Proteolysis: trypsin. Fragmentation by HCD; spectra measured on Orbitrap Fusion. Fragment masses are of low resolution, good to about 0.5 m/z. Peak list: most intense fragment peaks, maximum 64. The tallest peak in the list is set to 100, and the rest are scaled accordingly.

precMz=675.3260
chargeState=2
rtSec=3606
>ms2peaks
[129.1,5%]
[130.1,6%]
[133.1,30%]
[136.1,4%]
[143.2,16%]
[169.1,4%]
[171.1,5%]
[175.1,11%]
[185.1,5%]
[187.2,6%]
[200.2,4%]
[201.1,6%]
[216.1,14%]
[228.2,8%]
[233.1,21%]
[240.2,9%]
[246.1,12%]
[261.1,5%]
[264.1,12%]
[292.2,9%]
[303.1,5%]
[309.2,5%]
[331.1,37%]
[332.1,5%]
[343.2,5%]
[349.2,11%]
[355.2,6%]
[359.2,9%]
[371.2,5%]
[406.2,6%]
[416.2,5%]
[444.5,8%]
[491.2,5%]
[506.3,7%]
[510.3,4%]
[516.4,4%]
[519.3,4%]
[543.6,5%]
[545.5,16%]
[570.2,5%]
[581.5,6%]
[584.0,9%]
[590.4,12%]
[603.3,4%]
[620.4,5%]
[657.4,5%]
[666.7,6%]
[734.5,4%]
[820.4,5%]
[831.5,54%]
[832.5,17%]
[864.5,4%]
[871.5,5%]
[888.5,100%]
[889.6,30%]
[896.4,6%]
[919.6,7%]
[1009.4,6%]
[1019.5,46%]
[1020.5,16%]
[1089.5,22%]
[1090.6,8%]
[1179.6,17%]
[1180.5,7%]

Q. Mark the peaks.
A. 143.2 = a2 | 171.1 = b2 | 175.1 = y1 | 228.2 = y2-H2O | 246.1 = y2 | 303.1 = a3 | 331.1 = b3 | 359.2 = y3 | 491.2 = a5 | 506.3 = y4 | 510.3 = y9 2+ | 519.3 = b5 | 590.4 = y10 2+ | 603.3 = y5-NH3 | 620.4 = y5 | 734.5 = y6 | 831.5 = y7 | 832.5 = y7 13C | 871.5 = y8-NH3 | 888.5 = y8 | 889.6 = y8 13C | 1019.5 = y9 | 1020.5 = y9 13C | 1179.6 = y10 | 1180.5 = y10 13C

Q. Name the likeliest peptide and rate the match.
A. GIC[+57.0215]MGPNNFLAR - almost certain

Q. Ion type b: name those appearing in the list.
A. b2, b3 and b5.

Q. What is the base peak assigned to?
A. Peak m/z 888.5 -> y8: the last 8 residues (GPNNFLAR), charge 1+.

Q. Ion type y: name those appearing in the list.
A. y1, y2, y3, y4, y5, y6, y7, y8, y9 and y10.